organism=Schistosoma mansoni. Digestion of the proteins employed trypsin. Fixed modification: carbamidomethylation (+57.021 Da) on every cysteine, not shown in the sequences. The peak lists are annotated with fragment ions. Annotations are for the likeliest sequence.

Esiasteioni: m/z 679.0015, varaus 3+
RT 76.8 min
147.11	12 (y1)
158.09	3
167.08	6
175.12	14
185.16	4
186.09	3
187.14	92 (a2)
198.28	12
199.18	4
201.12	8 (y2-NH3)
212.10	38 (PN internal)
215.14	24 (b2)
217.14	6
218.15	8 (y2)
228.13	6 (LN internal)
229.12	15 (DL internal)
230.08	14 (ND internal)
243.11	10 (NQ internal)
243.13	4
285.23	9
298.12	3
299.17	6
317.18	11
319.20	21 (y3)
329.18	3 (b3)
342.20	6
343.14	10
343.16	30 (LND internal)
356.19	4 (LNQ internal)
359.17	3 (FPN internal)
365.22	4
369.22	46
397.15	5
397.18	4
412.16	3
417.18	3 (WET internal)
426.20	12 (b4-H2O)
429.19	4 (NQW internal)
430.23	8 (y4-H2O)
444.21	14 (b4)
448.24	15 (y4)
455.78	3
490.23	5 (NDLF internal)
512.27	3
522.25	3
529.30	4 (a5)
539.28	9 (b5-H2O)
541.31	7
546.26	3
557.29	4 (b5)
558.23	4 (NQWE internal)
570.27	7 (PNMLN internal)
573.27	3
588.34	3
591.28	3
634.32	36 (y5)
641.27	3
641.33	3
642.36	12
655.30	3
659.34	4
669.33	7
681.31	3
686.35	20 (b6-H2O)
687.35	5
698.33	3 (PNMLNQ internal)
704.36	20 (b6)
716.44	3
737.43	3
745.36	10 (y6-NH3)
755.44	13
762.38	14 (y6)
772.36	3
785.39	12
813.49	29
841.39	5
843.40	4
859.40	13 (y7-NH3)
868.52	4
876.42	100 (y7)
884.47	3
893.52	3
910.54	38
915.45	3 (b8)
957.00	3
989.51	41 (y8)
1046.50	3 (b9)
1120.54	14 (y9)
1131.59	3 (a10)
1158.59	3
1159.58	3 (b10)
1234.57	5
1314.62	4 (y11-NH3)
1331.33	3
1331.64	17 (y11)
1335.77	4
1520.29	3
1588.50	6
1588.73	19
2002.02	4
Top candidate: TLNDLFPNMLNQWETAK (confidence 99%)
Chemical formula: C91H139N23O28S
Calculated monoisotopic mass: 2033.9881 Da
Precursor mass error: -2.6 ppm
Matched intensity: 63%
Backbone bonds with an ion: 14 of 16
From protein: Transcription factor BTF3 (G4VLL3)
Species: Schistosoma mansoni
Measured neutral mass: 2033.983 Da